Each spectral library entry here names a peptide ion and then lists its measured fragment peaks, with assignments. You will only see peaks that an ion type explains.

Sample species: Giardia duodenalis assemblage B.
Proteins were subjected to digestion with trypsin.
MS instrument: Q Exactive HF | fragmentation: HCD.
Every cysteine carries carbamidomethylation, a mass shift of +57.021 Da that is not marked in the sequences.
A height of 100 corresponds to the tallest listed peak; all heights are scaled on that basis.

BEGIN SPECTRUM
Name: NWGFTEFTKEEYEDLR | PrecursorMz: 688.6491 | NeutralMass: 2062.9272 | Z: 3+
m/z|relative abundance|Annotation
159.092|36|Imm-W
175.119|16|y1
177.102|7|internal GF-28
203.102|4|internal TE-28
205.097|6|internal GF
213.087|4|internal TE-18
230.150|5|internal TK
231.095|8|internal TE
249.123|4|internal FT
271.176|3|y2-17
273.134|74|a2
283.117|7|b2-18
284.103|15|b2-17
288.135|6|internal GFT-18
288.203|100|y2
301.130|24|b2
306.145|7|internal GFT
358.151|9|b3
360.156|3|internal FTE-18
378.166|4|internal FTE
403.231|7|y3
435.189|5|internal GFTE
532.277|8|y4
541.260|5|y8(2+)
591.787|6|y9(2+)
665.316|16|y10(2+)
695.337|16|y5
720.827|5|y11-18(2+)
729.838|10|y11(2+)
771.360|4|y12-18(2+)
780.363|17|y12(2+)
824.381|17|y6
853.906|9|y13(2+)
854.401|11|y13(2+)+i
873.404|7|y14-18(2+)
882.410|43|y14(2+)
953.420|30|y7
1081.515|18|y8
1182.558|19|y9
1329.630|12|y10
END SPECTRUM
ID confidence: 0.99

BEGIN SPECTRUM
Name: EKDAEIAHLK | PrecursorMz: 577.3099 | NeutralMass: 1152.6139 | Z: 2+
m/z|relative abundance|Annotation
84.045|12|Imm-E-18
84.081|29|Imm-K-17
86.097|20|Imm-L/I
102.055|19|a1
110.072|27|Imm-H
129.102|100|y1-18
130.087|14|y1-17
147.113|38|y1
240.134|35|b2-18
258.145|8|b2
260.197|16|y2
355.157|9|b3-18
397.256|11|y3
426.201|6|b4-18
468.296|12|y4
512.794|9|y9(2+)
568.309|26|p-18(2+)
581.374|12|y5
710.417|11|y6
781.462|12|y7
896.484|31|y8
END SPECTRUM
ID confidence: 0.90